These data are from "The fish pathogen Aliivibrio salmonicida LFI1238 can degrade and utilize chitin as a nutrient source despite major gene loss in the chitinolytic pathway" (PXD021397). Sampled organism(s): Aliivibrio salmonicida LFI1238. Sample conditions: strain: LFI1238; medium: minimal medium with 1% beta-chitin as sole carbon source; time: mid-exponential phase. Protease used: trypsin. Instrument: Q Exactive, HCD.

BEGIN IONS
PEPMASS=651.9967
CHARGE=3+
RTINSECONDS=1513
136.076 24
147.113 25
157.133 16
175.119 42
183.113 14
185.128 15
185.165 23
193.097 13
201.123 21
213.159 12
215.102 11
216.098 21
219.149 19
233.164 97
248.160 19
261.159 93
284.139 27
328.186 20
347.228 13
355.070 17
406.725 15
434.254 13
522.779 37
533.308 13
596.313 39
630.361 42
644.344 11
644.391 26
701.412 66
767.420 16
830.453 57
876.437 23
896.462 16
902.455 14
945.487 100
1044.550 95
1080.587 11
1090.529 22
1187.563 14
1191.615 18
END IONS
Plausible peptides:
1. KLGMEEGEAIEHPWVTK, very strong, 99%
Elemental formula: C87H136N22O27S | Matched intensity: 19% | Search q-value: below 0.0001 | Measured neutral mass: 1952.968 Da | Residues the ladder does not order: K1-E8, A9-I10
Peak labels: {"y1": 147.113, "y2": 248.160, "y3": 347.228, "y4": 533.308, "y10-H2O^2": 596.313, "y5": 630.361, "y6": 767.420, "y7": 896.462, "y9": 1080.587, "b11": 1187.563, "y10-H2O": 1191.615}
Likely interfering peptide: IFVDEGPIMKR (2+), giving y1 175.119, b2 261.159, y3 434.254, y5 644.391, y6 701.412, y7 830.453, y8 945.487, y9 1044.550